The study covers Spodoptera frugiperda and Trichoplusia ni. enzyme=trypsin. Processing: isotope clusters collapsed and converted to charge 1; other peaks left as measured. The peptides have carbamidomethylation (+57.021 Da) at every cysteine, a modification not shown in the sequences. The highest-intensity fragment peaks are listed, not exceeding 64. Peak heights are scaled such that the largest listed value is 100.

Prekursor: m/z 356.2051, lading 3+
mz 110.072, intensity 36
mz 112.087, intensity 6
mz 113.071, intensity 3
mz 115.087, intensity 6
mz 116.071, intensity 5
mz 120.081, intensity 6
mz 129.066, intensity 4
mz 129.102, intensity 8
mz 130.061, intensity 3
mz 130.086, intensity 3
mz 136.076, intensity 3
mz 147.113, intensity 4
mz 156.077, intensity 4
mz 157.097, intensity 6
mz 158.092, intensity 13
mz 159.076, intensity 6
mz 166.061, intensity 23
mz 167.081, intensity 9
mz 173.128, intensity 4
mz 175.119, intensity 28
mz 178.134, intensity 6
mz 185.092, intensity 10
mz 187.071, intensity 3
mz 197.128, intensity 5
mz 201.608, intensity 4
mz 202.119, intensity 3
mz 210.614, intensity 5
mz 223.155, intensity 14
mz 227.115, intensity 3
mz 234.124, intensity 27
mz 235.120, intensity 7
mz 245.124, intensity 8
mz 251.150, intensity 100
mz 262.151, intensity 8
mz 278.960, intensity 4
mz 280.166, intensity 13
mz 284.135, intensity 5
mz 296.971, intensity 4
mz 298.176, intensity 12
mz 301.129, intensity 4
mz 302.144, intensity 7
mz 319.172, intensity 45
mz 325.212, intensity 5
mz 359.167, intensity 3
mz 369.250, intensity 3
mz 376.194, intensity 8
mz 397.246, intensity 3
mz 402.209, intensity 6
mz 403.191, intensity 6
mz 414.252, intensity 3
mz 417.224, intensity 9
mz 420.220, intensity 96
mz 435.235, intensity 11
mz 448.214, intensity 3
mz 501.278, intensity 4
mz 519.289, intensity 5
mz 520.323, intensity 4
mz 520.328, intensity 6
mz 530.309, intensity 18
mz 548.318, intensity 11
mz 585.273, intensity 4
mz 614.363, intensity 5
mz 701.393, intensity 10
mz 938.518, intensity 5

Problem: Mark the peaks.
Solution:
immonium H: 110.072
immonium R-NH3: 112.087
int PS-CO: 157.097
y1-NH3: 158.092
int TG: 159.076
int PS-H2O: 167.081
y1: 175.119
int PS: 185.092
y4-H2O(2+): 201.608
y4(2+): 210.614
a2: 223.155
int HP: 235.120
y2-NH3: 245.124
b2: 251.150
y2: 262.151
int PSL-H2O: 280.166
int PSL: 298.176
y3-NH3: 302.144
y3: 319.172
int PSLV: 397.246
y4-H2O: 402.209
y4-NH3: 403.191
b4-H2O: 417.224
y4: 420.220
b4: 435.235
y5-H2O: 501.278
y5: 519.289
a5: 520.323
b5-H2O: 530.309
b5: 548.318
y6-H2O: 614.363
y7-H2O: 701.393

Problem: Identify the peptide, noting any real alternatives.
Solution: LHPSLVTGSR, 99%

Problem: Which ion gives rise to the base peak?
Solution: m/z 251.150: b2, the first 2 residues (LH), charge 1+.

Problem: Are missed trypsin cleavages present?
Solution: Zero.

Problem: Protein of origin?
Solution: LOW QUALITY PROTEIN: hamartin (LOC118270904, A0A9R0DRW6, Spodoptera frugiperda), residues 228 to 237; number of other genes with the same peptide: 1.